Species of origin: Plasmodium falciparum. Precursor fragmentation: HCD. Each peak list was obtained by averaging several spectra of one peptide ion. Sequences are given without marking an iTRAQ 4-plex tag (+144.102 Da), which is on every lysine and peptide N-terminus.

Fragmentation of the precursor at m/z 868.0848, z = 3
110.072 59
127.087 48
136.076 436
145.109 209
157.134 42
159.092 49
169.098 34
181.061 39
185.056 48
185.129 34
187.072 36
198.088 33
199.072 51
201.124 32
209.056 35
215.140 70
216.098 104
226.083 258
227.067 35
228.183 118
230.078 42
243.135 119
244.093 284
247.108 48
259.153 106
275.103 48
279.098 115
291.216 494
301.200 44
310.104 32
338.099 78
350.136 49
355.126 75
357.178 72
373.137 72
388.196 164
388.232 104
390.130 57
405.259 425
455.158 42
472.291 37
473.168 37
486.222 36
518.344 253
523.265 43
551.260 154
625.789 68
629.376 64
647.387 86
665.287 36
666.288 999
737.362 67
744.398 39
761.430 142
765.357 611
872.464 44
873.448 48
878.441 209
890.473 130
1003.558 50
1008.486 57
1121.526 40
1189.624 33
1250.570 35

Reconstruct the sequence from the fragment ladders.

With a charge of 3+, the precursor at m/z 868.0848 amounts to 2601.233 Da as a neutral molecule.

The y series goes from the C-terminus, and its starting value is water plus a proton (19.018):
y1 291.216: +272.198 = K(+144.10)
y2 405.259: +114.043 = N
y3 518.344: +113.085 = L/I
y4 647.387: +129.043 = E
y5 761.430: +114.043 = N
y6 890.473: +129.043 = E
y7 1003.558: +113.085 = L/I
y ion 1189.624: +186.066 = possibly W, or A + D, or E + G (order not shown)
Final y -> MH+: 1412.62 = residues not identified by this step

The b series goes from the N-terminus, and its starting value is a proton (1.007):
b1 259.153: +258.146 = N with the terminal +144.10
b2 388.196: +129.043 = E
b3 551.260: +163.064 = Y
b4 666.288: +115.028 = D
b5 765.357: +99.069 = V
b6 878.441: +113.084 = L/I
b8 1121.526: +243.085 = possibly D + Q, or E + N, or G + W (order not shown)
b9 1250.570: +129.044 = E

b 1250.570 plus y 1189.624 differs from the neutral mass plus two protons by 163.05 = Y

These steps get as far as NEYDVL[243.085 Da]EY[186.066 Da]LENELNK, leaving the gaps open. Read L as L or I.

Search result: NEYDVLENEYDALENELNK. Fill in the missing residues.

243.085 = EN (calculated 243.086)
186.066 = DA (calculated 186.064)
Calculated mass 2601.233 Da; observed 2601.233 Da.

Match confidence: high
Fragment assignments:
291.22: y(1)
405.26: y(2)
518.34: y(3)
647.39: y(4)
761.43: y(5)
890.47: y(6)
1003.56: y(7)
1189.62: y(9)
259.15: b(1)
388.20: b(2)
551.26: b(3)
666.29: b(4)
765.36: b(5)
878.44: b(6)
1121.53: b(8)
1250.57: b(9)
388.23: y(2)-NH3
629.38: y(4)-H2O
744.40: y(5)-NH3
872.46: y(6)-H2O
873.45: y(6)-NH3
523.27: a(3)
737.36: a(5)
157.13: int(AL-CO)
185.13: int(AL)
187.07: int(DA)
215.14: int(LE-CO)
216.10: int(EN-CO)
226.08: int(EN-H2O)
243.14: int(LE)
244.09: int(EN)
279.10: int(YD)
350.14: int(YDA)
355.13: int(ENE-H2O)
357.18: int(LEN)
373.14: int(ENE)
486.22: int(LENE)
136.08: Y immonium
145.11: tag ion